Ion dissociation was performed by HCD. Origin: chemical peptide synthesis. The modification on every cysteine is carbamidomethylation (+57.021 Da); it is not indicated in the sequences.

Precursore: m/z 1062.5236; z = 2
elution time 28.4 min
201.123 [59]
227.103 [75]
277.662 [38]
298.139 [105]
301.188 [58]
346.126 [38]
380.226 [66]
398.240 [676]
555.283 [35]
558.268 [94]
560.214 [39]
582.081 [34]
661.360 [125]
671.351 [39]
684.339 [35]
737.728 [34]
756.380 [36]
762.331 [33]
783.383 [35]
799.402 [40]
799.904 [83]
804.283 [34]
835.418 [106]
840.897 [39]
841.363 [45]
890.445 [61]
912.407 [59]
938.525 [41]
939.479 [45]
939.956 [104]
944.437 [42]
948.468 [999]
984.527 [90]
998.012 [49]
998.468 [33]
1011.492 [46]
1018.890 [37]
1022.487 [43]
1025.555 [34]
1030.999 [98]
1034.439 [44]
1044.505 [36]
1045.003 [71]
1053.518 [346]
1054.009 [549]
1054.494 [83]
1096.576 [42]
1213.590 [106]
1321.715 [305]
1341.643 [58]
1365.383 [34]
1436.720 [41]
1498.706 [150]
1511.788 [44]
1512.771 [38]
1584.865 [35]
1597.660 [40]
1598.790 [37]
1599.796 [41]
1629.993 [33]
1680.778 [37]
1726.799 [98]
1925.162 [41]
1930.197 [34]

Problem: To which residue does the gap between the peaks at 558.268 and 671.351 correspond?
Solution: The peaks are 113.083 apart, matching leucine or isoleucine (L/I) with residue mass 113.084.

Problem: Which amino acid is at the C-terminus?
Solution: Lysine (K)

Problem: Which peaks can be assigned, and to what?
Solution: 301.188 (y3), 398.240 (y4), 558.268 (y5), 671.351 (y6), 799.402 (y7), 984.527 (y9), 1213.590 (y11), 1341.643 (y12), 1511.788 (y14), 756.380 (y14^2+), 1598.790 (y15), 799.904 (y15^2+), 835.418 (y16^2+), 948.468 (y18^2+), 998.012 (y19^2+), 783.383 (b8), 1726.799 (b16), 380.226 (y4-H2O), 1436.720 (y13-H2O), 939.479 (y18-H2O^2+), 939.956 (y18-NH3^2+), 201.123 (a2), 1053.518 (p-H2O^2+), 1054.009 (p-NH3^2+), 227.103 (int PE), 298.139 (int PEA), 1599.796 (y15 13C)

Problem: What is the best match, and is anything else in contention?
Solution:
  EVPEASGLQNDGKQLCPPGK	99%

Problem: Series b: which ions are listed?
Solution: b8 and b16.